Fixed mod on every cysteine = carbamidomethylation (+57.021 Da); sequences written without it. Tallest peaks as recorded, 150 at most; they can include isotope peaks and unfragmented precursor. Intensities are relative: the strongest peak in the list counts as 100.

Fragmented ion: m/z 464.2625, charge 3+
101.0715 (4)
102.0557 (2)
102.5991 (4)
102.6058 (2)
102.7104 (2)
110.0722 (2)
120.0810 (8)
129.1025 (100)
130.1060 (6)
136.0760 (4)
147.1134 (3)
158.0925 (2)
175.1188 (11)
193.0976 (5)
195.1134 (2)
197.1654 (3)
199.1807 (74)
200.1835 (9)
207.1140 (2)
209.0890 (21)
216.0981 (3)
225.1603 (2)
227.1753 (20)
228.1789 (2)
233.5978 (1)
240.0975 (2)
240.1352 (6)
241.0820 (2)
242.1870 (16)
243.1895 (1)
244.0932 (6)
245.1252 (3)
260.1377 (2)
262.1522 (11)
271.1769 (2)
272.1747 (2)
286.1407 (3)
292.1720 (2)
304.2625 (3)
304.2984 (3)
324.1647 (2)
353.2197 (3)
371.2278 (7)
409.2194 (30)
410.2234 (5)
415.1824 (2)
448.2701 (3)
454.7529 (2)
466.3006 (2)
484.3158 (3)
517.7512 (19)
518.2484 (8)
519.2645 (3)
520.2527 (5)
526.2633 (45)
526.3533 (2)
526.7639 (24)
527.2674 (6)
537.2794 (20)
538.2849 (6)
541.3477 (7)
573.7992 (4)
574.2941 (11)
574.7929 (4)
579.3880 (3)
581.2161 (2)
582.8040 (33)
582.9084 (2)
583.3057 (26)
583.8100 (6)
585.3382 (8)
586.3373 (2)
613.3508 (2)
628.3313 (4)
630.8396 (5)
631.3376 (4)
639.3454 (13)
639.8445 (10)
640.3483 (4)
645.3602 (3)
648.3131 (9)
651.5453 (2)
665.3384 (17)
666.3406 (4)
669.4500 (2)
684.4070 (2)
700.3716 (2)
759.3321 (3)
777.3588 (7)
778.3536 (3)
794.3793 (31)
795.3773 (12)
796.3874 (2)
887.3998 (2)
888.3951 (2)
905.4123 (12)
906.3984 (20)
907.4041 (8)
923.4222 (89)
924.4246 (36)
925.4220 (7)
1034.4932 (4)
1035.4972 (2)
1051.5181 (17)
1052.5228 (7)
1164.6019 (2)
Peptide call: ILLKEEQQFSR
Match confidence: very high, 99%
Modifications: none
Formula: C62H103N17O19
Theoretical neutral mass: 1389.7616 Da
Matched intensity: 75%
Backbone bonds with an ion: 10 of 10
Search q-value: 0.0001
Protein's organism: Toxoplasma gondii
Neutral mass: 1389.766 Da
Peak assignments:
m/z 175.1188: y1
m/z 262.1522: y2
m/z 409.2194: y3
m/z 537.2794: y4
m/z 665.3384: y5
m/z 794.3793: y6
m/z 923.4222: y7
m/z 1051.5181: y8
m/z 526.2633: y8²⁺
m/z 1164.6019: y9
m/z 582.8040: y9²⁺
m/z 639.3454: y10²⁺
m/z 227.1753: b2
m/z 158.0925: y1-NH3
m/z 245.1252: y2-NH3
m/z 519.2645: y4-H2O
m/z 520.2527: y4-NH3
m/z 260.1377: y4-H2O²⁺
m/z 648.3131: y5-NH3
m/z 324.1647: y5-H2O²⁺
m/z 777.3588: y6-NH3
m/z 905.4123: y7-H2O
m/z 906.3984: y7-NH3
m/z 1034.4932: y8-NH3
m/z 517.7512: y8-NH3²⁺
m/z 573.7992: y9-H2O²⁺
m/z 574.2941: y9-NH3²⁺
m/z 630.8396: y10-NH3²⁺
m/z 579.3880: b5-H2O
m/z 199.1807: a2
m/z 242.1870: internal LK
m/z 353.2197: internal LKE-H2O
m/z 371.2278: internal LKE
m/z 484.3158: internal LLKE
m/z 101.0715: imm. Q
m/z 102.0557: imm. E
m/z 120.0810: imm. F
m/z 200.1835: a2 M+1
m/z 228.1789: b2 M+1
m/z 243.1895: internal LK M+1
m/z 410.2234: y3 M+1
m/z 518.2484: y8-NH3²⁺ M+1
m/z 526.7639: y8²⁺ M+1
m/z 527.2674: y8²⁺ M+2
m/z 538.2849: y4 M+1
m/z 574.7929: y9-NH3²⁺ M+1
m/z 583.3057: y9²⁺ M+1
m/z 583.8100: y9²⁺ M+2
m/z 631.3376: y10-NH3²⁺ M+1
m/z 639.8445: y10²⁺ M+1
m/z 640.3483: y10²⁺ M+2
m/z 666.3406: y5 M+1
m/z 795.3773: y6 M+1
m/z 796.3874: y6 M+2
m/z 907.4041: y7-NH3 M+1
m/z 924.4246: y7 M+1
m/z 925.4220: y7 M+2
m/z 1035.4972: y8-NH3 M+1
m/z 1052.5228: y8 M+1

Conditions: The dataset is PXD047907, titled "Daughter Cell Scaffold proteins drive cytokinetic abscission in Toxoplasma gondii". Species sampled: Toxoplasma gondii GT1. Sample details: material: tachyzoites. The protein sample was treated with trypsin for digestion. Note that the instrument was Q Exactive.